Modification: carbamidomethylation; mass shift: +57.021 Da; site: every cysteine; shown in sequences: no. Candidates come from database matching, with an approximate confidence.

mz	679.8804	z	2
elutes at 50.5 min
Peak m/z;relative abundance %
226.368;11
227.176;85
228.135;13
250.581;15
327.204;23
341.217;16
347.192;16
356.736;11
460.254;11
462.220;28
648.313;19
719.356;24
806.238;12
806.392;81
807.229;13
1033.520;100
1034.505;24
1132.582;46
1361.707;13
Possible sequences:
1. LLVGK[Acetyl]SASVDAEK | firm
Mods: acetylation on K5
Calculated monoisotopic mass: 1357.7453 Da
Error: +0.7 ppm
Explained intensity: 77%
Bond coverage: 7 of 12
Stretches of unproven order: G4-K5, S8-V9, A11-K13
What each peak is: 347.192 y3 | 462.220 y4 | 648.313 y6 | 719.356 y7 | 806.392 y8 | 1033.520 y10 | 1132.582 y11 | 227.176 b2 | 228.135 internal-GK[Acetyl] | 327.204 internal-VGK[Acetyl]

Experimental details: Taxon: Homo sapiens. The study asks whether the sirtuins SIRT1 and SIRT3 remove lysine lactylation (Kla) and which proteins they target. Proteins from wild-type, SIRT1 knockout and SIRT3 knockout HepG2 cells were digested, and lactylated or acetylated peptides were enriched with pan-specific antibodies and quantified. Peptides were produced with trypsin as the protease. Acquired on Q Exactive HF with HCD.